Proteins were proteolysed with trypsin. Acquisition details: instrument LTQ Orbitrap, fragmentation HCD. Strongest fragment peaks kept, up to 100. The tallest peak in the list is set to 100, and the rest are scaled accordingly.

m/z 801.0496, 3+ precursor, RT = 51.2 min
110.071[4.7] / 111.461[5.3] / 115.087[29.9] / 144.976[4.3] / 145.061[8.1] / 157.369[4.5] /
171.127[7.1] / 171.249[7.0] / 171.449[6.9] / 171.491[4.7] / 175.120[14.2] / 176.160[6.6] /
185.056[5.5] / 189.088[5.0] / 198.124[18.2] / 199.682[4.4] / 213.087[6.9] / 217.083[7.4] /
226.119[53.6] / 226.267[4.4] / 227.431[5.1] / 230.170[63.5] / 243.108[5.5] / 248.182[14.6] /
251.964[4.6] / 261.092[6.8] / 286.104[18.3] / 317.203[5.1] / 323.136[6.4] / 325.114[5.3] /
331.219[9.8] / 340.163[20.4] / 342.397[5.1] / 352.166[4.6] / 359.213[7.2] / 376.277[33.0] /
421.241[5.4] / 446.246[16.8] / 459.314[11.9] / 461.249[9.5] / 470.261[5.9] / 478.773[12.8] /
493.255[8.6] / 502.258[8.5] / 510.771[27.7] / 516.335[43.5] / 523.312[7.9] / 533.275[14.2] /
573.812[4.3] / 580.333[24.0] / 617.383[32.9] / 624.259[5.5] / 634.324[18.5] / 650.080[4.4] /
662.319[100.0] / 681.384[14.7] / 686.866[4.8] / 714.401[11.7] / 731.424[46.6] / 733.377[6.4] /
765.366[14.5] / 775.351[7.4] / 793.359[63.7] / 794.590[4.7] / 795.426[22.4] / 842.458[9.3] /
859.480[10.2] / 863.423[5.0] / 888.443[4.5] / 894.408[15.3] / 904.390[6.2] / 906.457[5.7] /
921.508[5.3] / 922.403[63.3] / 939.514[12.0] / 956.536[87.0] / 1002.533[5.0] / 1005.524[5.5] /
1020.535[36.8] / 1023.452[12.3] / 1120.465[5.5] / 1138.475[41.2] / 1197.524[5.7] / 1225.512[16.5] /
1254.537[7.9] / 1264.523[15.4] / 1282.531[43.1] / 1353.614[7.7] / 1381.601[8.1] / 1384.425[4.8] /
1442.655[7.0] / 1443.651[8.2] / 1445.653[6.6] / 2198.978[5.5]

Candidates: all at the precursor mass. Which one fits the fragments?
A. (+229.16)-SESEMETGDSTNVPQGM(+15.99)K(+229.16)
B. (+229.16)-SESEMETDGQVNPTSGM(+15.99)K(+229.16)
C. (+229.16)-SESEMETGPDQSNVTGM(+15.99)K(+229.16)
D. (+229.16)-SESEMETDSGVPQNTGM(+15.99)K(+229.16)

D = (+229.16)-SESEMETDSGVPQNTGM(+15.99)K(+229.16). Match counts for b and y ions: 11 for A, 11 for B, 11 for C and 18 for D.

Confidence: 0.99
Assigned peaks:
y1: 376.277
y2: 523.312
y3: 580.333
y4: 681.384
y5: 795.426
y7: 1020.535
y7 2+: 510.771
b1: 317.203
b2: 446.246
b3: 533.275
b4: 662.319
b5: 793.359
b6: 922.403
b7: 1023.452
b8: 1138.475
b9: 1225.512
b10: 1282.531
b11: 1381.601
y2-CH4SO: 459.314
y3-CH4SO: 516.335
y4-CH4SO: 617.383
y5-CH4SO: 731.424
y6-CH4SO: 859.480
y6-NH3: 906.457
y7-CH4SO: 956.536
y7-H2O: 1002.533
y7-CH4SO 2+: 478.773
y7-NH3 2+: 502.258
b5-H2O: 775.351
b6-H2O: 904.390
b8-H2O: 1120.465
b10-H2O: 1264.523
a4: 634.324
a5: 765.366
a6: 894.408
a9: 1197.524
a10: 1254.537
a11: 1353.614
internal SG: 145.061
internal ES-CO: 189.088
internal PQ-CO: 198.124
internal ES: 217.083
internal PQ: 226.119
internal QN: 243.108
internal EM: 261.092
internal PQN: 340.163
tag ion: 230.170